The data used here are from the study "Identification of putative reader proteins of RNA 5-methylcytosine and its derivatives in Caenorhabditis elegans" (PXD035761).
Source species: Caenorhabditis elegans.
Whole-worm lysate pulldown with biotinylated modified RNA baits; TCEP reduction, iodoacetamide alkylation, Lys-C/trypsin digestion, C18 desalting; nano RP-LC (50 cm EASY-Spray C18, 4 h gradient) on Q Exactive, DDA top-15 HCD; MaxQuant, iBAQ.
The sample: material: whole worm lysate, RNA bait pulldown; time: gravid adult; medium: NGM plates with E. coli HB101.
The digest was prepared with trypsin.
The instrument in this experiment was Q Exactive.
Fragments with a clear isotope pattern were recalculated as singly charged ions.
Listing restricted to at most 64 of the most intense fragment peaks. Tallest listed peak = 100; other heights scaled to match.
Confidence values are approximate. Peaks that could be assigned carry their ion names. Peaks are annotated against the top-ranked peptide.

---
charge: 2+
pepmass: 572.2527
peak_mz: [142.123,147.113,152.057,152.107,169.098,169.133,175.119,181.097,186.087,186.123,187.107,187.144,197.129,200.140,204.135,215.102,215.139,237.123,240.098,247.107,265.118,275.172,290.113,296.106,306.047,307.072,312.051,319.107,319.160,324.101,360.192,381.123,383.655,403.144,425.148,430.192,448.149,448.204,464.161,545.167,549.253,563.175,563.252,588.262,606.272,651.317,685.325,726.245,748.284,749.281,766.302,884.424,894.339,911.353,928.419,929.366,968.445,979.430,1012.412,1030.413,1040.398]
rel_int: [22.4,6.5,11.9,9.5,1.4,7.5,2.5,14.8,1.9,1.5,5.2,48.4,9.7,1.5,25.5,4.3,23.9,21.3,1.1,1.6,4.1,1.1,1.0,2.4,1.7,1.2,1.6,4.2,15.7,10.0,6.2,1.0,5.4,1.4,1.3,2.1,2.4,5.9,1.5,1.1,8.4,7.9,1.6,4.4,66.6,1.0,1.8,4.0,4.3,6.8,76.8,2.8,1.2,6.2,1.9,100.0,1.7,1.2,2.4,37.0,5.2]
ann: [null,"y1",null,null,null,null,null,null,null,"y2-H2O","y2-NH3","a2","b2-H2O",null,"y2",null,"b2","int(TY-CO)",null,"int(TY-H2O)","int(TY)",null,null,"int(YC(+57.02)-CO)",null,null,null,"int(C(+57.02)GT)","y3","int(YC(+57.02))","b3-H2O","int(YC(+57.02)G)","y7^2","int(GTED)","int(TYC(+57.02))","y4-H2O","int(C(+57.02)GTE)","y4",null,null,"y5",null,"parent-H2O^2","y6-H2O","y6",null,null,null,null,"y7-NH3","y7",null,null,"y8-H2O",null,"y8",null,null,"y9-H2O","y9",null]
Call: LTYC(+57.02)GTEDGK (0.99)
Mods: carbamidomethylation on C4
Theoretical neutral mass: 1142.4914 Da
Precursor mass error: -0.5 ppm
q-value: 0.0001
Protein: Probable ATP-dependent RNA helicase DDX52 (ddx-52, Q21736)
Residues: 351-360
Taxon: Caenorhabditis elegans
Neutral mass: 1142.491 Da
Stretches of unproven order: none